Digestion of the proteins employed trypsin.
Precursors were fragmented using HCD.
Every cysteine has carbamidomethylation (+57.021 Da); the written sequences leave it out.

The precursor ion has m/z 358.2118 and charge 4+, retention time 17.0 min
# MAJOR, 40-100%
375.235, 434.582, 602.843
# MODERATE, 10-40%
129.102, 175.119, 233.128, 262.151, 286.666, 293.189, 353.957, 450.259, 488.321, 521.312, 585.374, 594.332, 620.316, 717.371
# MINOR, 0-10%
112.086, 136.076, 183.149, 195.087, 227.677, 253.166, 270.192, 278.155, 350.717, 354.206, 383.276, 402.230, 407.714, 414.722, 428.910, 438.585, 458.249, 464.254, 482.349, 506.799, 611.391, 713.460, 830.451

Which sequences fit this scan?
KPYGRDKPLISR (99%)

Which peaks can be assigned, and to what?
112.086 is imm. R-NH3 | 136.076 is imm. Y | 175.119 is y1+ | 262.151 is y2+ | 293.189 is y5++ | 353.957 is precursor-NH3++++ | 354.206 is precursor-NH3++++ isotope | 375.235 is y3+ | 402.230 is y10+++ | 414.722 is b7-NH3++ | 434.582 is y11+++ | 488.321 is y4+ | 521.312 is y9++ | 585.374 is y5+ | 594.332 is y10-NH3++ | 602.843 is y10++ | 713.460 is y6+ | 717.371 is b6+

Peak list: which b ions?
b6.

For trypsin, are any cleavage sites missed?
1 skipped, after R5.

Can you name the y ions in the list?
y1, y2, y3, y4, y5, y6, y9, y10 and y11.

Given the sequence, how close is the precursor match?
The calculated m/z comes out at 358.2123, for an error of -1.4 ppm.